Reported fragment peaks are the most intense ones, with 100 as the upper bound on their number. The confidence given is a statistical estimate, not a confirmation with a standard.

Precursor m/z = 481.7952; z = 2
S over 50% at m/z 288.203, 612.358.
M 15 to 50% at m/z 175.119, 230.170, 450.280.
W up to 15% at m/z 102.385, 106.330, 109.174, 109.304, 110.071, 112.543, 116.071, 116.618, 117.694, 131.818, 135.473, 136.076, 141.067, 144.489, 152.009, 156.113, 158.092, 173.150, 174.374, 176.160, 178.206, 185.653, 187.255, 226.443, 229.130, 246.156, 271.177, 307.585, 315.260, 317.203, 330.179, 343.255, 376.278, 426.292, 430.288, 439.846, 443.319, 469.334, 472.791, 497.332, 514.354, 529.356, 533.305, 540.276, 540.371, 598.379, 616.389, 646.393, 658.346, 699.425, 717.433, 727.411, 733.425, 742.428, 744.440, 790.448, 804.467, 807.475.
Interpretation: [TMT6plex]-SIVSTAR
Confidence: good, 95%
PTMs: a TMT 6/10/11-plex tag on the N-terminus | Chemical formula: C38[13C]4H76N11[15N]O13 | Mass error: -0.1 ppm | Intensity explained: 31% | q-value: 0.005 | Protein match: Superkiller complex protein 3 (A0A8C0NGS4) | Measured neutral mass: 961.576 Da | Order taken from the database: none
Explained peaks:
m/z 158.09: y1-NH3
m/z 175.12: y1
m/z 229.13: y2-NH3
m/z 230.17: whole tag
m/z 246.16: y2
m/z 317.20: b1
m/z 330.18: y3-NH3
m/z 430.29: b2
m/z 472.79: p-H2O(2+)
m/z 529.36: b3
m/z 533.31: y5
m/z 598.38: b4-H2O
m/z 616.39: b4
m/z 646.39: y6
m/z 699.43: b5-H2O
m/z 717.43: b5

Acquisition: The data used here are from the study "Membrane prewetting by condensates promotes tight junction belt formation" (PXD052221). Sample origin: Canis lupus familiaris. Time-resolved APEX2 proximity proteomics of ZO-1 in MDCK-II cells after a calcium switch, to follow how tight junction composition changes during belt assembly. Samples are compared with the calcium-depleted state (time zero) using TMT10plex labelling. Conditions of this sample: strain: MDCK-II. Digestion: trypsin. The instrument was Orbitrap Fusion Lumos.